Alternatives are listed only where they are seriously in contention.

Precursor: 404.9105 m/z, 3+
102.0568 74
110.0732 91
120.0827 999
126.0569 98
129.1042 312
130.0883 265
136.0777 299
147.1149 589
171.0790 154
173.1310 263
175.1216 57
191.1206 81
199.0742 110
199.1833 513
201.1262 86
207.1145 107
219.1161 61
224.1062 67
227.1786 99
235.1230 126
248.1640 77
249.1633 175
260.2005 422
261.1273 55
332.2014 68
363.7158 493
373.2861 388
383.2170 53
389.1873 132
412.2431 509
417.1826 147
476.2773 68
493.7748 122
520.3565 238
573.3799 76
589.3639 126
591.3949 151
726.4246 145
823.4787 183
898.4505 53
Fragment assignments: 147.11 = y1, 199.18 = a2, 412.24 = y7++, 363.72 = y6++, 129.10 = y1-H2O, 136.08 = imm(Y), 130.09 = y1-NH3, 173.13 = int(VT-CO), 823.48 = y7, 726.42 = y6, 235.12 = int(PH), 589.36 = y5, 493.77 = y8++, 227.18 = b2, 110.07 = imm(H), 201.13 = int(VT), 248.16 = y2, 102.06 = imm(E), 476.28 = y4, 261.13 = int(YP)
Interpretation: LIYPHLEVTK
Match confidence: 0.99
PTMs: none
Chemical formula: C58H93N13O15
Monoisotopic mass: 1211.6914 Da
Precursor error: +15.0 ppm
Share of listed intensity explained: 55%
Cleavages seen: 7 of 9
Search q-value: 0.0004
Protein: Penicillin-binding transpeptidase domain-containing protein (CNY62_03105, A0A1D2LX13)
Protein positions: 561-570
Species: Brochothrix thermosphacta
Measured neutral mass: 1211.710 Da
Order not shown by the fragments: E7-V8

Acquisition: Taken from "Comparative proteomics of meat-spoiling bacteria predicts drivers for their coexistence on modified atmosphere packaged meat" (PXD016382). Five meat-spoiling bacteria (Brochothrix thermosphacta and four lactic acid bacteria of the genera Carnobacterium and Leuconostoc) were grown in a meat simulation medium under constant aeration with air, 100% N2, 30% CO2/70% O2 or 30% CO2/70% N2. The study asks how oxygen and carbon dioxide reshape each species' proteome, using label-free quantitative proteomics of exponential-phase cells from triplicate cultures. Digestion was done with trypsin. Peptides were fragmented with HCD and the spectra were recorded on Q Exactive HF-X.